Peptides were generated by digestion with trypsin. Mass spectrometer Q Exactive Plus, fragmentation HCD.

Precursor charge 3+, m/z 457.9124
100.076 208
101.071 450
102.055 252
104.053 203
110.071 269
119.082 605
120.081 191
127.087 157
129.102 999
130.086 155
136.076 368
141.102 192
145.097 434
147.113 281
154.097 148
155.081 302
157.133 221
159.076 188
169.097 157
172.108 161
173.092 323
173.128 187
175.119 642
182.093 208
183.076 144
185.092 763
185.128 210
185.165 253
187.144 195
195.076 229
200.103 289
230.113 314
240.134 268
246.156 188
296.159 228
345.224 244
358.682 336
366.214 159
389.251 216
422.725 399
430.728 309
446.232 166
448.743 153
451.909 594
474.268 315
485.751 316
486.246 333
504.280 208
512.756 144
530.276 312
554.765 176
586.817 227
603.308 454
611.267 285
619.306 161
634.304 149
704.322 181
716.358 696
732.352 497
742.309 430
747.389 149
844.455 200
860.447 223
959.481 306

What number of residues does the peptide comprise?
12 amino acid residues.

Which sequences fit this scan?
1. QALAQKEEEVAR - 99%

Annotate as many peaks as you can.
m/z 101.07: a1
m/z 102.06: Imm-E
m/z 172.11: a2
m/z 175.12: y1
m/z 182.09: b2-H2O
m/z 183.08: b2-NH3
m/z 200.10: b2
m/z 246.16: y2
m/z 296.16: b3-NH3
m/z 345.22: y3
m/z 366.21: b4-H2O
m/z 430.73: y7++
m/z 451.91: p-H2O+++
m/z 474.27: y4
m/z 485.75: y8-H2O++
m/z 486.25: y8-NH3++
m/z 530.28: y9++
m/z 586.82: y10++
m/z 603.31: y5
m/z 732.35: y6
m/z 860.45: y7

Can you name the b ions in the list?
b2.

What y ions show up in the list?
y1, y2, y3, y4, y5, y6, y7, y9 and y10.